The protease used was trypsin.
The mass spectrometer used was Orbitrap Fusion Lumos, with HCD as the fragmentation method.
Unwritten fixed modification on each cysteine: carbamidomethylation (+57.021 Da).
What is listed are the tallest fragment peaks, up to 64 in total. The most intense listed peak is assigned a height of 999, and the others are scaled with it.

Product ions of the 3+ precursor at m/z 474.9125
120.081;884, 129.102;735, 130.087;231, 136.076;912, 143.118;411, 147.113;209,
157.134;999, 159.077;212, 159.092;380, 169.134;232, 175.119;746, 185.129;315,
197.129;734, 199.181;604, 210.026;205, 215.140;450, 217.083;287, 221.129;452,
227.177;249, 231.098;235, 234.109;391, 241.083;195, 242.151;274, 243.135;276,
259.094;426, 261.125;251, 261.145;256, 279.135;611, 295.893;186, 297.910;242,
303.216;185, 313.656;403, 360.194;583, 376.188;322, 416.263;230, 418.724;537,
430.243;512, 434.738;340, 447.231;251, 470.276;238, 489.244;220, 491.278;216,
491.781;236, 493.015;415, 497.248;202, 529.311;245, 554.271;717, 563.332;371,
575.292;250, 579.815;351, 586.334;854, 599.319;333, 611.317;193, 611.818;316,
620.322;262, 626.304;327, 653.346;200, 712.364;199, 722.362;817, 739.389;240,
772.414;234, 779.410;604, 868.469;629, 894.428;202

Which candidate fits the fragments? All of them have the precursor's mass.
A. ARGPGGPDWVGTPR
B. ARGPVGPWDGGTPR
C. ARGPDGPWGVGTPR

The peptide is ARGPDGPWGVGTPR (C).

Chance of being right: 99%
Peak identities: 586.334 [y6], 175.119 [y1], 554.271 [b6], 430.243 [y4], 159.092 [immonium W], 529.311 [y5], 772.414 [y7], 894.428 [b9], 497.248 [b5]